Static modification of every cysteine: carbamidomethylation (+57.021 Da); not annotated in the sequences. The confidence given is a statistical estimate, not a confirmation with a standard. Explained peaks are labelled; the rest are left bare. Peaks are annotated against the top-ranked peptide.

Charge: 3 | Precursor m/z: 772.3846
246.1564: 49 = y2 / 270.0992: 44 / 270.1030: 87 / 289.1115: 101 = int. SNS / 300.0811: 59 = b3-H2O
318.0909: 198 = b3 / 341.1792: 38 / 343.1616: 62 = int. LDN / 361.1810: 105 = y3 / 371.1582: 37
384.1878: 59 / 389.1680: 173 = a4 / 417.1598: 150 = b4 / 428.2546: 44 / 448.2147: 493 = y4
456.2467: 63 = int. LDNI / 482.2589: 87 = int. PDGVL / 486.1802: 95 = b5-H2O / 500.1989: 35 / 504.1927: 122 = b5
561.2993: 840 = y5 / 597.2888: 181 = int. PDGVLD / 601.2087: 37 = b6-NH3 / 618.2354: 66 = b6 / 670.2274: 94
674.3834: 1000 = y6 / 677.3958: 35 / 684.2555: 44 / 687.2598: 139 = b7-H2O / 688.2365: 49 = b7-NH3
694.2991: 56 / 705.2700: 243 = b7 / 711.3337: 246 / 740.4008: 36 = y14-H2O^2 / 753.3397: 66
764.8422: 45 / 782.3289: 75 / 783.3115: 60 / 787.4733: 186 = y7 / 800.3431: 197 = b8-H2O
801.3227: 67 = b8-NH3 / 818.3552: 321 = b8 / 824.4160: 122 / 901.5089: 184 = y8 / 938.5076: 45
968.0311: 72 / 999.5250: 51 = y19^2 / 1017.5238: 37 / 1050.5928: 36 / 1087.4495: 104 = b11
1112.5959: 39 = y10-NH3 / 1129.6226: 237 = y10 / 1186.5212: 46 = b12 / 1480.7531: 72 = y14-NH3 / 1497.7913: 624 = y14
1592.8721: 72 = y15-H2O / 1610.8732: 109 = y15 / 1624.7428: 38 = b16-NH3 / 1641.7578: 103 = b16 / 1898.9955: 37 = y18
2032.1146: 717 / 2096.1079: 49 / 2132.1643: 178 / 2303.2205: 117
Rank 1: DSDVSNSLPDGVLDNILISDAR
Certainty: 99%
PTMs: none; Monoisotopic mass: 2314.1288 Da; Mass error: +1.3 ppm; Bonds covered: 15 of 21; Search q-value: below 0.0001; Protein match: TonB-dependent outer membrane receptor ChvT (chvT, A0A0H3CCA6); Protein's organism: Caulobacter vibrioides; Precursor neutral mass: 2314.132 Da; Order taken from the database: D1-D3, P9-G11, L13-D14, A21-R22

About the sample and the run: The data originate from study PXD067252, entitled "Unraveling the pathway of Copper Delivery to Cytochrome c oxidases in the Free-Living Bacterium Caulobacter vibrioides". Sample organism: Caulobacter vibrioides NA1000. The sample: strain: NA1000; material: whole cells. The enzyme used for digestion was trypsin. Which instrument? timsTOF Pro.